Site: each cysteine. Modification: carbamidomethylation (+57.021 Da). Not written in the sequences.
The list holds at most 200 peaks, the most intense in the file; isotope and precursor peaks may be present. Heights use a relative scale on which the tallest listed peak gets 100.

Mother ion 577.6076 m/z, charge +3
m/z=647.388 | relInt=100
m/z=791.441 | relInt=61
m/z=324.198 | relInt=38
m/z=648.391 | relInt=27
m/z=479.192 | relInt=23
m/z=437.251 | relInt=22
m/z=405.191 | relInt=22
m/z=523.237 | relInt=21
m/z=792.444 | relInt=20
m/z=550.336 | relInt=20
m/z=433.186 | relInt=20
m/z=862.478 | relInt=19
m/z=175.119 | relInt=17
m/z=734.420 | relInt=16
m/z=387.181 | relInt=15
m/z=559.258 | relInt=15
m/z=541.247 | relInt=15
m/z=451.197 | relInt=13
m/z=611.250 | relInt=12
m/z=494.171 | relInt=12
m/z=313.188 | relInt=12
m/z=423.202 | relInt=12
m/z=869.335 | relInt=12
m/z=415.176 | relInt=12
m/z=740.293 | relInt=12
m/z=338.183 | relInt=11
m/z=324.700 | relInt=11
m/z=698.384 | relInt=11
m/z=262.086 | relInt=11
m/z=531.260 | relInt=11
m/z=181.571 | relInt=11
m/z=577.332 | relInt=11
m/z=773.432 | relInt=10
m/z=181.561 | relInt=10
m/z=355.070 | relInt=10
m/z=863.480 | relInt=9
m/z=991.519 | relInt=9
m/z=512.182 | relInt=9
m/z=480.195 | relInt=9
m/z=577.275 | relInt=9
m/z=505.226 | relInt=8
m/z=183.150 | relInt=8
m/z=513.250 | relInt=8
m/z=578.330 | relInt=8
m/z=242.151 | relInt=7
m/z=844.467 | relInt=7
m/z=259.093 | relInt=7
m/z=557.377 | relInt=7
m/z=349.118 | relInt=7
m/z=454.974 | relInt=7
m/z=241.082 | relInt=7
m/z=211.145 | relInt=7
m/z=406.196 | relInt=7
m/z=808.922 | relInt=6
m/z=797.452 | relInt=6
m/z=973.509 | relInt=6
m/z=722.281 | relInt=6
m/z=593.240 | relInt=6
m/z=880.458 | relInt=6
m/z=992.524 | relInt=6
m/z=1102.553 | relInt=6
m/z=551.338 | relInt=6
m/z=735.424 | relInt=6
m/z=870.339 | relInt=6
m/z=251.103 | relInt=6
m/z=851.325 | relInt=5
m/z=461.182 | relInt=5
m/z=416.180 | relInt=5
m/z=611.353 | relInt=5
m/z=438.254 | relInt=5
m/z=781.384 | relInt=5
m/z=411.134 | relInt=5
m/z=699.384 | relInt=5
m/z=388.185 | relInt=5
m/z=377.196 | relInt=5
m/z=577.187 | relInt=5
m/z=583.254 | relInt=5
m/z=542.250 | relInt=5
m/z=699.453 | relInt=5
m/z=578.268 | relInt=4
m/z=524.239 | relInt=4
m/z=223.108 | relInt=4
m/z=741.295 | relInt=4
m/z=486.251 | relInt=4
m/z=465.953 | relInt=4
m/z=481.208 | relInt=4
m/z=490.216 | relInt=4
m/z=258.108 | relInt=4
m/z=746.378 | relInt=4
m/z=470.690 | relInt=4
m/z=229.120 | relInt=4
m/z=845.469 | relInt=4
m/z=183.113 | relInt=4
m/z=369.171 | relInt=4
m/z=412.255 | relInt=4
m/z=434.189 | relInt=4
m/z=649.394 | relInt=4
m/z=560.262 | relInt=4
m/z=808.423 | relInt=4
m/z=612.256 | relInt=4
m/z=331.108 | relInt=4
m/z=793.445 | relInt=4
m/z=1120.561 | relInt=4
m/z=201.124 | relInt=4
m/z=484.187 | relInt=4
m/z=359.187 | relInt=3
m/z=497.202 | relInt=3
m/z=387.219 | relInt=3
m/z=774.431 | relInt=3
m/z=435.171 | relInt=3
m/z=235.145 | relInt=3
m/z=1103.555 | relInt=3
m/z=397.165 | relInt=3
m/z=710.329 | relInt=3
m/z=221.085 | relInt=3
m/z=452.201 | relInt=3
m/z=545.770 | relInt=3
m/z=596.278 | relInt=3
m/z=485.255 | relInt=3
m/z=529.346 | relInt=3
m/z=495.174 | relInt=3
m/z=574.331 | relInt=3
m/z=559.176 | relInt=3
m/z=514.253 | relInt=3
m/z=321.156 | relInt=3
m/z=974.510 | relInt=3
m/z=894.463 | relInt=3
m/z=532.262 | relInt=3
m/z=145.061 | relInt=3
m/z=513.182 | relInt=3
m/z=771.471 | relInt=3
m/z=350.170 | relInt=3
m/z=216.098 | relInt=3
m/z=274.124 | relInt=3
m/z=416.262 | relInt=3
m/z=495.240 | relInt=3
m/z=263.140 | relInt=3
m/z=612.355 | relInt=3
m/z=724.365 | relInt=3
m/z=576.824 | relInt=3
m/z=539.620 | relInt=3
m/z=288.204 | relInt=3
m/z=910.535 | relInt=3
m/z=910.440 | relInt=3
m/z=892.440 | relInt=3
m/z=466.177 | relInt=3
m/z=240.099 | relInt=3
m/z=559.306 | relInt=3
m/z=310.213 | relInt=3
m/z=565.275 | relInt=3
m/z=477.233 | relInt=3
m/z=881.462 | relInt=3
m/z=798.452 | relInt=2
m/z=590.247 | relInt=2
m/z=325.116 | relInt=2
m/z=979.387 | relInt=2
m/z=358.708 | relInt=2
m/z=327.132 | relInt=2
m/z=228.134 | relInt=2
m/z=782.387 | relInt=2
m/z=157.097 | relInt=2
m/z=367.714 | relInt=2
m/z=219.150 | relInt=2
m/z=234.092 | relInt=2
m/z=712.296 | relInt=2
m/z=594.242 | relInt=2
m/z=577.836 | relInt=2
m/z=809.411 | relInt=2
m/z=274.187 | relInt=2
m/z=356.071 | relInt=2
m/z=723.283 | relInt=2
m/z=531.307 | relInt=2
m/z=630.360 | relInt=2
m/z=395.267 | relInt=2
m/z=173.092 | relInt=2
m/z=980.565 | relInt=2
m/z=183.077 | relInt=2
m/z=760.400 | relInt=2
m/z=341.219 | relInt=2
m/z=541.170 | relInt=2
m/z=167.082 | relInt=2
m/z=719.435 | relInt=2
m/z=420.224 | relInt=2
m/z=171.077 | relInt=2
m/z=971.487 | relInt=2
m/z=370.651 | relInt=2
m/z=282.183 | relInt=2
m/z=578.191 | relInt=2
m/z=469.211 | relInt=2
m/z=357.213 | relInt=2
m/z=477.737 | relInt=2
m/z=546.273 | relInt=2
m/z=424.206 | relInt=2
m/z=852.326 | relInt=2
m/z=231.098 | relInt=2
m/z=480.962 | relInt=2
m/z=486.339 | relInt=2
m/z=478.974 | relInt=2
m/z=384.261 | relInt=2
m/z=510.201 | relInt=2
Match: TCSYVEEAGSPLVYR (very high, 99%)
Formula: C75H115N19O26S
Precursor error: +1.6 ppm
Bonds covered: 13 of 14
Protein match: DNA-directed RNA polymerase II subunit RPB9 (RPB9, P27999)
Protein positions: 31-45
Protein's organism: Saccharomyces cerevisiae
Precursor neutral mass: 1729.801 Da
Order not fixed by the main ion series: T1-C2
Assigned peaks:
- y1+, 175.119
- y2+, 338.183
- y3+, 437.251
- y4+, 550.336
- y5+, 647.388
- y5++, 324.198
- y6+, 734.420
- y6++, 367.714
- y7+, 791.441
- y8+, 862.478
- y9+, 991.519
- y10+, 1120.561
- b2+, 262.086
- b3+, 349.118
- b4+, 512.182
- b5+, 611.250
- b6+, 740.293
- b7+, 869.335
- y2-NH3+, 321.156
- y3-NH3+, 420.224
- y5-NH3+, 630.360
- y6-H2O++, 358.708
- y7-H2O+, 773.432
- y7-H2O++, 387.219
- y8-H2O+, 844.467
- y9-H2O+, 973.509
- y10-H2O+, 1102.553
- b3-H2O+, 331.108
- b4-H2O+, 494.171
- b5-H2O+, 593.240
- b6-H2O+, 722.281
- b7-H2O+, 851.325
- b9-H2O+, 979.387
- a2+, 234.092
- a4+, 484.187
- a5+, 583.254
- a6+, 712.296
- int. GS, 145.061
- int. PL-CO, 183.150
- int. VE-CO, 201.124
- int. PL, 211.145
- int. AGS, 216.098
- int. SY-CO, 223.108
- int. VE, 229.120
- int. EE-CO, 231.098
- int. YV-CO, 235.145
- int. EAG-H2O, 240.099
- int. EE-H2O, 241.082
- int. SY, 251.103
- int. EAG, 258.108
- int. EE, 259.093
- int. YV, 263.140
- int. PLV, 310.213
- int. SYV, 350.170
- int. CSY, 411.134
- int. CSYV, 510.201
- y5++ isotope, 324.700
- y3+ isotope, 438.254
- b4-H2O+ isotope, 495.174
- b4+ isotope, 513.182
- y4+ isotope, 551.338
- b5-H2O+ isotope, 594.242
- b5+ isotope, 612.256
- y5+ isotope, 648.391
- y5+ 2nd isotope, 649.394
- b6-H2O+ isotope, 723.283
- y6+ isotope, 735.424
- b6+ isotope, 741.295
- y7-H2O+ isotope, 774.431
- y7+ isotope, 792.444
- y7+ 2nd isotope, 793.445
- y8-H2O+ isotope, 845.469
- b7-H2O+ isotope, 852.326
- y8+ isotope, 863.480
- b7+ isotope, 870.339
- y9-H2O+ isotope, 974.510
- y9+ isotope, 992.524
- y10-H2O+ isotope, 1103.555

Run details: organism=Saccharomyces cerevisiae. Experimental condition: material: cells; medium: medium lacking leucine and uracil. The digesting enzyme was trypsin. Acquired on Orbitrap Eclipse with HCD.